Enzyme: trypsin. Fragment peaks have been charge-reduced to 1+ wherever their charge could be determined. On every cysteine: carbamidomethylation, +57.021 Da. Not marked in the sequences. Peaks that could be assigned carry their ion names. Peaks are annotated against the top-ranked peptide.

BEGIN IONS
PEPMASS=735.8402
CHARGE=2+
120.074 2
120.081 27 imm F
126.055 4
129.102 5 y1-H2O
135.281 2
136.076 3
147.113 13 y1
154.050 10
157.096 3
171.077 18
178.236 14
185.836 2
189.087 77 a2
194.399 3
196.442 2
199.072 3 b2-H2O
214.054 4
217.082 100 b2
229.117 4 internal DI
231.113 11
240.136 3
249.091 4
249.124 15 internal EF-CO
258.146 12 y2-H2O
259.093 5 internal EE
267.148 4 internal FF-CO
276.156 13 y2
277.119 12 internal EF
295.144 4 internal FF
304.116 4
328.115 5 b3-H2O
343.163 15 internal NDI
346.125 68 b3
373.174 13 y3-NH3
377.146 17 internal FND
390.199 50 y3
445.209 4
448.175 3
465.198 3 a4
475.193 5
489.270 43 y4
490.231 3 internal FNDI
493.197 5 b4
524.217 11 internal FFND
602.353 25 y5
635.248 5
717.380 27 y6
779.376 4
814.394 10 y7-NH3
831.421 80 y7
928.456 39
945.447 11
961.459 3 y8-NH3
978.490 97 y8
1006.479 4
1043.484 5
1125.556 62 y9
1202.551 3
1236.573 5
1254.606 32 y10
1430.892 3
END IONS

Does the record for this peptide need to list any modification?
None.

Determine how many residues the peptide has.
Its length is 12 residues.

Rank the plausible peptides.
SEEFFNDIVNEK
Match probability: 99%